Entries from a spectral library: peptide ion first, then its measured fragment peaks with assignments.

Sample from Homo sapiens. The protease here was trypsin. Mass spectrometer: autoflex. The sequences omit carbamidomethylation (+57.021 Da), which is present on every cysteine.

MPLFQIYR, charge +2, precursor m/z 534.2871
211.14|42 <int PL>, 229.10|35 <b2>, 276.13|28 <int FQ>
338.18|29 <y2>, 342.18|85 <b3>, 345.22|26
389.22|66 <int LFQ>, 416.22|30, 420.24|28 <y6++>
434.24|26 <y3-NH3>, 436.75|39, 446.25|55
467.23|26, 468.77|201 <y7++>, 483.29|28
487.27|27, 490.26|29, 531.31|76
532.30|40, 536.37|30, 553.27|26
554.33|73, 579.32|364 <y4>, 627.34|28
629.35|27, 644.40|70, 678.37|34
679.88|29, 709.36|44 <y5-NH3>, 715.43|251
726.39|999 <y5>, 743.43|29, 791.46|26
822.45|30 <y6-NH3>, 839.47|641 <y6>, 843.50|36
936.53|432 <y7>, 953.59|27, 956.58|91
957.57|35
Match probability: 0.99

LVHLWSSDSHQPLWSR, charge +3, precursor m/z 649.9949
350.22|291 <b3>, 384.71|52 <y6-H2O++>, 435.31|69 <a4>
448.23|87 <y3>, 462.24|79 <y7++>, 463.30|221 <b4>
505.76|165 <y8++>, 539.74|83, 561.31|68 <y4>
567.78|48, 572.78|60 <b10-H2O++>, 573.61|96
579.28|891 <y14+++>, 581.78|174 <b10++>, 589.27|51
590.30|87, 606.79|71 <y10++>, 612.30|62 <y15+++>
612.64|95 <y15+++ M+1>, 613.31|68, 631.81|79
642.24|55, 644.33|94 <parent-NH3+++>, 644.66|137 <parent-NH3+++ M+1>
645.81|378 <b11++>, 658.37|999 <y5>, 726.31|50
735.33|106, 743.34|393 <y12++>, 769.40|58 <y6-NH3>
786.42|357 <y6>, 788.42|53, 799.89|452 <y13++>
813.35|79, 828.33|140, 868.42|218 <y14++>
868.92|297 <y14++ M+1>, 938.47|128 <b8>, 941.42|46
1025.50|101 <b9>
Match probability: 0.99